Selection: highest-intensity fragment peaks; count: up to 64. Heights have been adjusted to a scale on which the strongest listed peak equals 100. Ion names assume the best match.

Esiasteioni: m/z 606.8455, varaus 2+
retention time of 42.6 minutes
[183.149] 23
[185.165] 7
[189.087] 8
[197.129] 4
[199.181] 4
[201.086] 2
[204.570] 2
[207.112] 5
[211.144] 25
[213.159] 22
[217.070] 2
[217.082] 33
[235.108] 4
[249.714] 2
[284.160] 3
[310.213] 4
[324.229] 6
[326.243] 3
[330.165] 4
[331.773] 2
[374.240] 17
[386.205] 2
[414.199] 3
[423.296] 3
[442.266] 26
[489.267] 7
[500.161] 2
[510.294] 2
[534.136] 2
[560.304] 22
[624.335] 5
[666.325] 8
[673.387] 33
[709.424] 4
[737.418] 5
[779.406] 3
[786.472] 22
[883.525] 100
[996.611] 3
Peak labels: y4 (374.240) | y5 +D (489.267) | y6 +A (560.304) | y7 +I (673.387) | y8 +L (786.472) | y9 +P (883.525) | y9++ (442.266) | y10 +I (996.611) | b2 +TD (217.082) | b3 +I (330.165) | a2 (189.087) | internal IP-CO (183.149) | internal IP (211.144) | internal IPL (324.229) | internal PLIAD (510.294)
Possible peptides:
#1 TDIPLIADGGIK	99%
PTMs: none
Chemical formula: C54H93N13O18
Theoretical neutral mass: 1211.6762 Da
Mass error: +0.2 ppm
Explained intensity: 77%
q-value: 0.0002
Protein match: Inosine-5'-monophosphate dehydrogenase (guaB, Q8KCW4)
Position in protein: 334-345
Order taken from the database: T1-D2, G9-K12

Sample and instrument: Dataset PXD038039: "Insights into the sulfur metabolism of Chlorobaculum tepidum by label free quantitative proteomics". The sample was sourced from Chlorobaculum tepidum TLS. The digestion used trypsin. Fragmentation mode: HCD.